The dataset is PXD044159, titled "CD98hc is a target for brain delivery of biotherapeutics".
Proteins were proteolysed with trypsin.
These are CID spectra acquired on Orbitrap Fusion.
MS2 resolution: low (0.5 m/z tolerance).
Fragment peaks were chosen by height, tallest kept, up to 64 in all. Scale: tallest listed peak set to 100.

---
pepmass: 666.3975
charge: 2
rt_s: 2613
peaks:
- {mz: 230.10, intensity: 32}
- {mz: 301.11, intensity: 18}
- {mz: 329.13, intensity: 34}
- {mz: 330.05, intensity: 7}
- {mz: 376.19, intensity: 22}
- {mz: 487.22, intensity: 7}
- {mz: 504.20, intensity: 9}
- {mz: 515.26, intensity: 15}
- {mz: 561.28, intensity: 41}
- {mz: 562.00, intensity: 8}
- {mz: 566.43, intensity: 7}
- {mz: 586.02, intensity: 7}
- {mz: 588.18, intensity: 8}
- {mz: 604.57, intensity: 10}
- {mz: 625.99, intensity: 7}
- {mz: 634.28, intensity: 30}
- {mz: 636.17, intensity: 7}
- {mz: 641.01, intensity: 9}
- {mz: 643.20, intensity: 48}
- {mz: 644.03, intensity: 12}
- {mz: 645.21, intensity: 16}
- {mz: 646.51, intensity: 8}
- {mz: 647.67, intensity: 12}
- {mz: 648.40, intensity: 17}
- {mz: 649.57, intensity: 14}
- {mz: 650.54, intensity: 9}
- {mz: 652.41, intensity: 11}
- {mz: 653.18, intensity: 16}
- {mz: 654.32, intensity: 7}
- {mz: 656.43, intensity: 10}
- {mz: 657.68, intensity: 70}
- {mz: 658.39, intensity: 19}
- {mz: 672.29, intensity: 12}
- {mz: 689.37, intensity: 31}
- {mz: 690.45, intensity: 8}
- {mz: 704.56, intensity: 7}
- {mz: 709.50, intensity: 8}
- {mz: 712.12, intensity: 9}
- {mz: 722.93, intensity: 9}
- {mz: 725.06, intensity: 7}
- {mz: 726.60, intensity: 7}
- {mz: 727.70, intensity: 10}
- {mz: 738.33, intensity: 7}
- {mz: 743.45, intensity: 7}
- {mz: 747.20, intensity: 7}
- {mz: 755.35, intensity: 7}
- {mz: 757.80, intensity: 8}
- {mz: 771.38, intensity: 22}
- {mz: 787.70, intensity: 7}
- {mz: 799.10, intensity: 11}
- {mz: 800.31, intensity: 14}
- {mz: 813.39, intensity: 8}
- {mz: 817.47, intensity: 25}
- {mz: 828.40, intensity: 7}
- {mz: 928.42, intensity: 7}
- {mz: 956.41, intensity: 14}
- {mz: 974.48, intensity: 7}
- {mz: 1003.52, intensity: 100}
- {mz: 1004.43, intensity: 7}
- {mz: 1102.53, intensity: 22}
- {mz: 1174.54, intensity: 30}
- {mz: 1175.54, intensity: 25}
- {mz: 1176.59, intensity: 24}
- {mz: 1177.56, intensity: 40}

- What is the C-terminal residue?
  Lysine (K).

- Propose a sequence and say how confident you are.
  (+229.16)-VWQQGQK(+229.16)
ID confidence: 99%
Not ruled out: none close

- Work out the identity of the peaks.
  a_1 301.11, b_1 329.13, y_1 376.19, y_2 504.20, b_2 515.26, y_3 561.28, b_3 643.20, b_3 13C 644.03, p-H2O^2 657.68, y_4-NH3 672.29, y_4 689.37, y_4 13C 690.45, a_4 743.45, b_4 771.38, y_5-NH3 or a_5 800.31, y_5 817.47, b_5 828.40, a_6 928.42, b_6 956.41, y_6 1003.52, y_6 13C 1004.43

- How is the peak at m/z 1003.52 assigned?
  The annotation at m/z 1003.52 is y_6, which stands for the last 6 residues (WQQGQK), charge 1+.

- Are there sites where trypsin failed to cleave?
  No site was missed.